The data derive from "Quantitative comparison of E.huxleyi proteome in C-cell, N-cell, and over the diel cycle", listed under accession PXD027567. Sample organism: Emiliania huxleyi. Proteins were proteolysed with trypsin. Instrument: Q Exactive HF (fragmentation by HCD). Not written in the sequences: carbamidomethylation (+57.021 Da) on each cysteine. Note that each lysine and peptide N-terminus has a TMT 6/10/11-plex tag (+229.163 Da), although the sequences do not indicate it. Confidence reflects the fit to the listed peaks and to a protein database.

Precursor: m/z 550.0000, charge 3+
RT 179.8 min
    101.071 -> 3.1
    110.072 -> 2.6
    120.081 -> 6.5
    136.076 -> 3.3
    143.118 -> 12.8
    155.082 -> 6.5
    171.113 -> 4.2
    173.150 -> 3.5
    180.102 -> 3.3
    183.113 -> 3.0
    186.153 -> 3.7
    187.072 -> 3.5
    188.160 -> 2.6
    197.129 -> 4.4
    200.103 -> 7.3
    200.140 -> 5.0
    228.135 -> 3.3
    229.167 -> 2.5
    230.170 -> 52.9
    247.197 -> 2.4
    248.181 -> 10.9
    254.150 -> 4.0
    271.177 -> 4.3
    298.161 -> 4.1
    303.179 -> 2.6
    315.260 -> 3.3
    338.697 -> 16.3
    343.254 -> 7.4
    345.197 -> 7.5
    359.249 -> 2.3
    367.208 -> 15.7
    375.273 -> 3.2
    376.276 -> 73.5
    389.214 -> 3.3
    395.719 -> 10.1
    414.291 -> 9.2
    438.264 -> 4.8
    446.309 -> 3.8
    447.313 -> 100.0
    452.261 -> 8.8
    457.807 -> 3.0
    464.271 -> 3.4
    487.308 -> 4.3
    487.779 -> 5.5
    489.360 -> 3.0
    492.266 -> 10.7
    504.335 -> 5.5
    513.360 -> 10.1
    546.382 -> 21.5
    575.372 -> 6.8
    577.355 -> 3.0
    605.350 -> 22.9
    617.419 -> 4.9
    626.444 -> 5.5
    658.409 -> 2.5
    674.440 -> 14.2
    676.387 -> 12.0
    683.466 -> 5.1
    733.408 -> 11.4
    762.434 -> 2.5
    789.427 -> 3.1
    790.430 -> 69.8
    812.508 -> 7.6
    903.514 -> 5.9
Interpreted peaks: 376.276 -> y1 +K | 447.313 -> y2 +A | 546.382 -> y3 +V | 617.419 -> y4 +A | 674.440 -> y5 +G | 345.197 -> b1 +D | 492.266 -> b2 +F | 605.350 -> b3 +L | 676.387 -> b4 +A | 733.408 -> b5 +G | 790.430 -> b6 +G | 903.514 -> b7 +I | 359.249 -> y1-NH3 | 464.271 -> a2 | 577.355 -> a3 | 762.434 -> a6 | 143.118 -> GI-CO internal | 171.113 -> GI internal | 200.103 -> AGA internal | 228.135 -> GGI internal | 120.081 -> imm(F) | 230.170 -> cleaved tag
Potential peptides:
1. DFLAGGIAGAVAK (almost certain)
PTMs: only the fixed ones
Mass error: +1.2 ppm
Explained intensity: 67%
Precursor neutral mass: 1646.978 Da
Cleavage: one end was not made by the enzyme